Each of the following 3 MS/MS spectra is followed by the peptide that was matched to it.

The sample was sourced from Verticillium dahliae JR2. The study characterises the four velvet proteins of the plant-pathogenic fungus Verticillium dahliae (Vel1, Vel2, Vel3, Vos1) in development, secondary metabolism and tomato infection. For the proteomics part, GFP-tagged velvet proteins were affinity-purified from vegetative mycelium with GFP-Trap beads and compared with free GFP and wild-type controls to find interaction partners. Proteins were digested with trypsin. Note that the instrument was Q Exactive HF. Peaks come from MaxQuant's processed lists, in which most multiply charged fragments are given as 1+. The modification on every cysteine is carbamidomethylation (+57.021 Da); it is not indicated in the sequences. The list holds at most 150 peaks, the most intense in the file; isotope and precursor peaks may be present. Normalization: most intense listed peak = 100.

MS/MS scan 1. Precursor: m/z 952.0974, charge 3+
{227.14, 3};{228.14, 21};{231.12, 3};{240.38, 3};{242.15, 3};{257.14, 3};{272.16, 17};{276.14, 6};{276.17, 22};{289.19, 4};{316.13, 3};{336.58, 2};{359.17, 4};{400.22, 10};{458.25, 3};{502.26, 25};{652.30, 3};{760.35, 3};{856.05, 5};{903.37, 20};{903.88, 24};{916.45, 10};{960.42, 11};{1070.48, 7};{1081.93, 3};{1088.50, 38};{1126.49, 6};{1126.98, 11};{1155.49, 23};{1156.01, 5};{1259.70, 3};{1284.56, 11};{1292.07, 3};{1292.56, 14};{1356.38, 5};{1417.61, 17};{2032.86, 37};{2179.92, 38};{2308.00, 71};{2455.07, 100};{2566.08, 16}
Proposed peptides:
1) TAVQFGAFNIGSEDDVDGDREEPETR 90%
Peak annotations: 228.14 = int. VQ; 272.16 = b3; 276.14 = int. QF; 276.17 = y2; 400.22 = b4; 502.26 = y4; 760.35 = y6; 903.37 = y16(2+); 916.45 = y7; 1070.48 = y9-18; 1088.50 = y9; 1284.56 = y11-18; 1292.07 = y23(2+); 1417.61 = y12; 2032.86 = y18; 2179.92 = y19; 2308.00 = y21; 2455.07 = y22; 2566.08 = y23-17

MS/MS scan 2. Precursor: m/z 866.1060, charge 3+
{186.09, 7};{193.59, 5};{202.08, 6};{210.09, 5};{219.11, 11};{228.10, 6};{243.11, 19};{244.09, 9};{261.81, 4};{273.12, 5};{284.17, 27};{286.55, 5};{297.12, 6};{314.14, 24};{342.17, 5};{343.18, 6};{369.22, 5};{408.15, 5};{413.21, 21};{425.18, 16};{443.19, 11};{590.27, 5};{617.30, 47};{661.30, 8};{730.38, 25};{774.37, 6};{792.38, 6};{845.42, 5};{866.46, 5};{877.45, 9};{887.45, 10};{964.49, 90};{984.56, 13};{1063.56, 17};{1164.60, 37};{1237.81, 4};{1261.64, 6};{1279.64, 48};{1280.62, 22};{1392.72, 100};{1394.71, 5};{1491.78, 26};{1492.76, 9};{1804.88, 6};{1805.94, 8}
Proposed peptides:
1) GSGSTAFAIANQVLDTVSFIGFEHK 99%
Peak annotations: 186.09 = int. AN; 202.08 = b3; 219.11 = int. AF; 243.11 = int. NQ; 284.17 = y2; 314.14 = int. ANQ; 413.21 = y3; 443.19 = b6-18; 590.27 = b7-18; 617.30 = y5; 661.30 = b8-18; 730.38 = y6; 774.37 = b9-18; 792.38 = b9; 845.42 = b10-18; 877.45 = y7; 964.49 = y8; 1063.56 = y9; 1164.60 = y10; 1261.64 = y11-18; 1279.64 = y11; 1392.72 = y12; 1491.78 = y13

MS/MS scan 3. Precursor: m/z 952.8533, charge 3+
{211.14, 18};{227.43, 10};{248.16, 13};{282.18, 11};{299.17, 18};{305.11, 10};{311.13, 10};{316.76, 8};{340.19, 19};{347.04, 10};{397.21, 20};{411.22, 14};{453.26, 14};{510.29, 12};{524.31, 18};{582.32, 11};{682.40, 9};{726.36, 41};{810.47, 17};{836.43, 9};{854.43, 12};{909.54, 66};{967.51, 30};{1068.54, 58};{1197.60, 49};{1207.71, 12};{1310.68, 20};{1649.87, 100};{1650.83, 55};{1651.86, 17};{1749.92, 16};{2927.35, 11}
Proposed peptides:
1) GQIPIADLATKVPELLETIQSDLYTK 90%
Peak annotations: 211.14 = int. IP; 248.16 = y2; 282.18 = int. PIA; 299.17 = b3; 340.19 = int. PEL; 397.21 = int. PIAD; 411.22 = y3; 510.29 = int. PIADL; 524.31 = y4; 726.36 = y6; 836.43 = y7-18; 854.43 = y7; 967.51 = y8; 1068.54 = y9; 1197.60 = y10; 1207.71 = b12; 1310.68 = y11; 1649.87 = y14